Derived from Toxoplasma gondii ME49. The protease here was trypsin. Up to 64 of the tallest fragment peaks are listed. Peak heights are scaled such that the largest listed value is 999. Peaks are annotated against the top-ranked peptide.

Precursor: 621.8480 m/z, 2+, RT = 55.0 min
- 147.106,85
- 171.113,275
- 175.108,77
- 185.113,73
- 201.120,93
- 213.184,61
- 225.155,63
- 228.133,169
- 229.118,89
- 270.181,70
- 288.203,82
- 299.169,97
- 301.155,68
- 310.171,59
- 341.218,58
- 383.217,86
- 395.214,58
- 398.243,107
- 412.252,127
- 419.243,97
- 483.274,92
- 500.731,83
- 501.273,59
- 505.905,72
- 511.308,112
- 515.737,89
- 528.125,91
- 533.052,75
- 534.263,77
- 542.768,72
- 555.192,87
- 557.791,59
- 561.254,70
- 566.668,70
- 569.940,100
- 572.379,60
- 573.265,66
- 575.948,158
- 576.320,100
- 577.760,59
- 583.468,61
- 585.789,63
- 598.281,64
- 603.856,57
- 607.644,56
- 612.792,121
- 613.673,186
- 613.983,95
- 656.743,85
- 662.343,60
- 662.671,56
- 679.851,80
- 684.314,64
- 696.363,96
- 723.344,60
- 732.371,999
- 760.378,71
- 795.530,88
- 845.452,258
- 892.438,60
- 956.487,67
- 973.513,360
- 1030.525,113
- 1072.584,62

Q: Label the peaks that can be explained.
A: 288.203 y2 +LR, 419.243 y3 +M, 732.371 y6 +PSE, 845.452 y7 +L, 973.513 y8 +Q, 1072.584 y9 +V, 171.113 b2 +VA, 270.181 b3 +V, 398.243 b4 +Q, 956.487 y8-NH3, 299.169 int(AVQ), 341.218 int(VQL), 412.252 int(AVQL)

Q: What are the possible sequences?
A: VAVQLPSEMLR
Posterior probability: 99%

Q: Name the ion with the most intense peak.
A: Ion y6 is the peak at m/z 732.371: the last 6 residues (PSEMLR), charge 1+.

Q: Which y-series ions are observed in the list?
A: y2, y3, y6, y7, y8 and y9.

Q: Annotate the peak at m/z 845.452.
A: The ion y7 gives the peak at m/z 845.452; it corresponds to the last 7 residues (LPSEMLR), charge 1+.

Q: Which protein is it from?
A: Diphthamide biosynthesis protein 2 (TGME49_219460, S8EUG3), residues 119 to 129.